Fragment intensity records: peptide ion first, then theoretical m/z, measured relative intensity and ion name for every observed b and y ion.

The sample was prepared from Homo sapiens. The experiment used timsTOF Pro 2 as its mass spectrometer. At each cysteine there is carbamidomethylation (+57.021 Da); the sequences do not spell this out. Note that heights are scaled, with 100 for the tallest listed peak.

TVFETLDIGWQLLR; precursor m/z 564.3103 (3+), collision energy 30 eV
m_z 288.203; y 14; ann y2 / m_z 401.287; y 33; ann y3 / m_z 477.234; y 10; ann b4 / m_z 529.346; y 32; ann y4 / m_z 578.282; y 13; ann b5 / m_z 715.425; y 42; ann y5 / m_z 772.446; y 100; ann y6 / m_z 806.393; y 10; ann b7 / m_z 885.531; y 10; ann y7 / m_z 1214.689; y 20; ann y10

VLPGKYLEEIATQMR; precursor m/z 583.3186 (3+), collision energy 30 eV
m_z 306.159; y 100; ann y2 / m_z 535.266; y 49; ann y4 / m_z 606.303; y 77; ann y5 / m_z 768.398; y 73; ann y13++ / m_z 1090.556; y 59; ann y9

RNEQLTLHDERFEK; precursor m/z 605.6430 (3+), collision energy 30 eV
m_z 371.696; y 55; ann b6++ / m_z 400.194; y 31; ann b3 / m_z 496.767; y 17; ann b8++ / m_z 528.253; y 73; ann b4 / m_z 587.796; y 62; ann y9++ / m_z 641.337; y 58; ann b5 / m_z 708.367; y 15; ann y5 / m_z 742.384; y 68; ann b6 / m_z 823.394; y 38; ann y6 / m_z 829.910; y 89; ann y13++
m_z 960.453; y 32; ann y7 / m_z 1174.585; y 100; ann y9

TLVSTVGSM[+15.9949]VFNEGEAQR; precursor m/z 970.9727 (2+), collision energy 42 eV
m_z 303.178; y 100; ann y2 / m_z 314.207; y 75; ann b3 / m_z 374.215; y 68; ann y3 / m_z 503.257; y 70; ann y4 / m_z 560.279; y 38; ann y5 / m_z 601.356; y 32; ann b6 / m_z 658.377; y 52; ann b7 / m_z 803.364; y 91; ann y7 / m_z 892.444; y 30; ann b9 / m_z 950.433; y 12; ann y8
m_z 991.513; y 77; ann b10 / m_z 1049.501; y 25; ann y9 / m_z 1196.536; y 75; ann y10 / m_z 1283.568; y 15; ann y11 / m_z 1340.590; y 33; ann y12 / m_z 1439.658; y 16; ann y13 / m_z 1627.738; y 77; ann y15

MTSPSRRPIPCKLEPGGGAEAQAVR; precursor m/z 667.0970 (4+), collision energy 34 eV
m_z 345.224; y 100; ann y3 / m_z 473.283; y 18; ann y4 / m_z 506.762; y 80; ann y11++ / m_z 544.320; y 41; ann y5 / m_z 673.363; y 61; ann y6 / m_z 706.368; y 46; ann b12++ / m_z 744.400; y 37; ann y7 / m_z 801.421; y 49; ann y8 / m_z 915.464; y 49; ann y10 / m_z 1012.517; y 69; ann y11
m_z 1081.584; y 55; ann y20++

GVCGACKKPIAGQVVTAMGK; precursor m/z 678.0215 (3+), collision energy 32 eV
m_z 204.134; y 23; ann y2 / m_z 317.128; y 80; ann b3 / m_z 335.175; y 51; ann y3 / m_z 406.212; y 18; ann y4 / m_z 417.231; y 35; ann y8++ / m_z 445.186; y 45; ann b5 / m_z 479.733; y 39; ann b9++ / m_z 507.260; y 52; ann y5 / m_z 536.276; y 75; ann b10++ / m_z 537.802; y 42; ann y11++
m_z 571.794; y 48; ann b11++ / m_z 586.329; y 70; ann y12++ / m_z 605.217; y 24; ann b6 / m_z 606.328; y 98; ann y6 / m_z 650.376; y 8; ann y13++ / m_z 664.334; y 59; ann b13++ / m_z 705.396; y 55; ann y7 / m_z 713.868; y 38; ann b14++ / m_z 714.424; y 9; ann y14++ / m_z 733.312; y 10; ann b7
m_z 763.403; y 20; ann b15++ / m_z 794.439; y 100; ann y15++ / m_z 829.958; y 39; ann y16++ / m_z 833.455; y 17; ann y8 / m_z 849.445; y 41; ann b17++ / m_z 858.468; y 47; ann y17++ / m_z 861.407; y 48; ann b8 / m_z 890.476; y 40; ann y9 / m_z 914.965; y 9; ann b18++ / m_z 938.484; y 76; ann y18++
m_z 943.476; y 8; ann b19++ / m_z 961.514; y 36; ann y10 / m_z 1071.544; y 9; ann b10 / m_z 1074.598; y 12; ann y11 / m_z 1142.581; y 29; ann b11 / m_z 1171.650; y 59; ann y12 / m_z 1199.602; y 20; ann b12 / m_z 1299.745; y 14; ann y13 / m_z 1327.661; y 39; ann b13 / m_z 1426.729; y 23; ann b14

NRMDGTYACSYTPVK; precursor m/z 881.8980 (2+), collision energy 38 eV
m_z 343.234; y 100; ann y3 / m_z 402.192; y 43; ann b3 / m_z 444.282; y 34; ann y4 / m_z 517.219; y 32; ann b4 / m_z 574.240; y 18; ann b5 / m_z 607.345; y 32; ann y5 / m_z 675.288; y 48; ann b6 / m_z 694.377; y 20; ann y6 / m_z 838.351; y 10; ann b7 / m_z 854.408; y 23; ann y7
m_z 909.388; y 37; ann b8 / m_z 925.445; y 19; ann y8 / m_z 1069.419; y 41; ann b9 / m_z 1088.508; y 8; ann y9 / m_z 1156.451; y 53; ann b10 / m_z 1189.556; y 10; ann y10 / m_z 1246.577; y 31; ann y11 / m_z 1319.514; y 26; ann b11 / m_z 1420.562; y 52; ann b12 / m_z 1492.645; y 20; ann y13
m_z 1616.683; y 38; ann b14

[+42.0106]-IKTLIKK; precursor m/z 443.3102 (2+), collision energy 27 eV
m_z 275.208; y 40; ann y2 / m_z 284.197; y 29; ann b2 / m_z 385.245; y 33; ann b3 / m_z 388.292; y 30; ann y3 / m_z 498.329; y 24; ann b4 / m_z 501.376; y 31; ann y4 / m_z 602.424; y 100; ann y5

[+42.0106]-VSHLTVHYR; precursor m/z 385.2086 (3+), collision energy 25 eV
m_z 229.118; y 100; ann b2 / m_z 338.182; y 95; ann y2 / m_z 366.177; y 38; ann b3 / m_z 475.241; y 18; ann y3 / m_z 479.261; y 49; ann b4

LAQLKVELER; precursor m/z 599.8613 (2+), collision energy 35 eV
m_z 417.246; y 100; ann y3 / m_z 546.288; y 58; ann y4 / m_z 554.366; y 15; ann b5 / m_z 645.357; y 58; ann y5 / m_z 773.452; y 21; ann y6 / m_z 886.536; y 36; ann y7 / m_z 1024.604; y 20; ann b9 / m_z 1085.631; y 17; ann y9

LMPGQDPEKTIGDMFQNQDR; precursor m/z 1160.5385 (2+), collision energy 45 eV
m_z 642.292; y 22; ann b6 / m_z 938.415; y 100; ann y7 / m_z 1110.463; y 20; ann y9 / m_z 1210.614; y 94; ann b11 / m_z 1382.662; y 31; ann b13